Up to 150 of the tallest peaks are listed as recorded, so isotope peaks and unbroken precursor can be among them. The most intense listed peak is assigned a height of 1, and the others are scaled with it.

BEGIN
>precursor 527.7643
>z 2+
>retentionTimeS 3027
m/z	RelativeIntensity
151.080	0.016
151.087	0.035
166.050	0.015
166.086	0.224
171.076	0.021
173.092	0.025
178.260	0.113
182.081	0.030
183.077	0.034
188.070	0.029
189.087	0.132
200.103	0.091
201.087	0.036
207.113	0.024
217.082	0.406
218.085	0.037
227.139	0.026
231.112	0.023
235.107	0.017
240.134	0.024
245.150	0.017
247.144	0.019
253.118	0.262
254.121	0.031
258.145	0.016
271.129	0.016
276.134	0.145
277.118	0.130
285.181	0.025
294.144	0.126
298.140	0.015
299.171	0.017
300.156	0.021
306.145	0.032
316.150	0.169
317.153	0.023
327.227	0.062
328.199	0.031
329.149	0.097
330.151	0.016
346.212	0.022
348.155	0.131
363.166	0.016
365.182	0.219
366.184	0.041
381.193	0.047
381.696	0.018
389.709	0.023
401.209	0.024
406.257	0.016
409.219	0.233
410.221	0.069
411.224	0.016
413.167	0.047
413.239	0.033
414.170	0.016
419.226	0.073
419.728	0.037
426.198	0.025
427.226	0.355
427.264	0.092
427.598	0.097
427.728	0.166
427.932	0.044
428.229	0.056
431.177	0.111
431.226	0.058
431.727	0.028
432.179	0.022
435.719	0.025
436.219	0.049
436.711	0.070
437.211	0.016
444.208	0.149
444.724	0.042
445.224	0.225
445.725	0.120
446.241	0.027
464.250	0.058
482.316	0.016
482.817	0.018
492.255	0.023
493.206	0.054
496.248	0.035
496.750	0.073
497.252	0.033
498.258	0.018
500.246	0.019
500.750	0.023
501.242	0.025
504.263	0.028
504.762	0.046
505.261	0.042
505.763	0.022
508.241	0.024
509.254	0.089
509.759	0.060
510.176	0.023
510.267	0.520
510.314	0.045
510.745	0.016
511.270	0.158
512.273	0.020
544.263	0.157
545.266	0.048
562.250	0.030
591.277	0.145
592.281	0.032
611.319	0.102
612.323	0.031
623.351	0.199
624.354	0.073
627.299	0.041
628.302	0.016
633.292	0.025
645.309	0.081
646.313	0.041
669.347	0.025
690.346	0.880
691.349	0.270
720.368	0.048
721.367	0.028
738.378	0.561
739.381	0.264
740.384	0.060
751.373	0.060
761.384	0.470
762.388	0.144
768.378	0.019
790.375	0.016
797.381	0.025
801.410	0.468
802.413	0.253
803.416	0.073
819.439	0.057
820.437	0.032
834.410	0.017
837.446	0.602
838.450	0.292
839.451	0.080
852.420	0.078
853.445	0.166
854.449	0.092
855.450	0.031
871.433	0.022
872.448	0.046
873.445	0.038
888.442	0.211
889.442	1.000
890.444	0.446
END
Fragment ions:
- 889.442: b8
- 690.346: b6
- 761.384: b7
- 890.444: b8 M+1
- 691.349: b6 M+1
- 445.224: b8(2+)
- 166.086: y1
- 365.182: y3
- 444.208: b4
- 276.134: y2-H2O
- 591.277: b5
- 762.388: b7 M+1
- 348.155: y3-NH3
- 277.118: y2-NH3
- 294.144: y2
- 445.725: b8(2+) M+1
- 611.319: y5
- 436.711: b8-NH3(2+)
- 464.250: y4
- 436.219: b8-H2O(2+)
- 381.193: b7(2+)
- 366.184: y3 M+1
- 592.281: b5 M+1
- 612.323: y5 M+1
- 446.241: y4-H2O
- 797.381: y7
- 426.198: b4-H2O
- 240.134: b2-H2O
- 871.433: b8-H2O
- 381.696: b7(2+) M+1
- 299.171: int VAQ
- 437.211: b8-NH3(2+) M+1
- 258.145: b2
- 298.140: b3-NH3
Ranked matches:
  KEGEFVAQF	99%
Calculated monoisotopic mass: 1053.5131 Da; Explained intensity: 37%; Source protein: Proliferation-associated protein 2G4 (PA2G4, Q9UQ80); Position in protein: 311-319; Taxon: Homo sapiens; Neutral mass: 1053.514 Da; Order not shown by the fragments: K1-E2, G3-E4
Looks chimeric with: SEVDLTRSF [z=2] - b2 217.082, y2 253.118, b3 316.150, y3 409.219, b4 431.177, y4 510.267, b5 544.263, y5 623.351, b6 645.309, y6 738.378, b7 801.410, y7 837.446, b8 888.442

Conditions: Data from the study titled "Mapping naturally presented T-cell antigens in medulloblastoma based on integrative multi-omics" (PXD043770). The sample was obtained from Homo sapiens. Experimental condition: material: brain tumor tissue; clinical group: medulloblastoma; extract: HLA class I immunoprecipitation (W6/32). Enzyme: none (no digestion step). Instrument: Orbitrap Fusion Lumos, CID.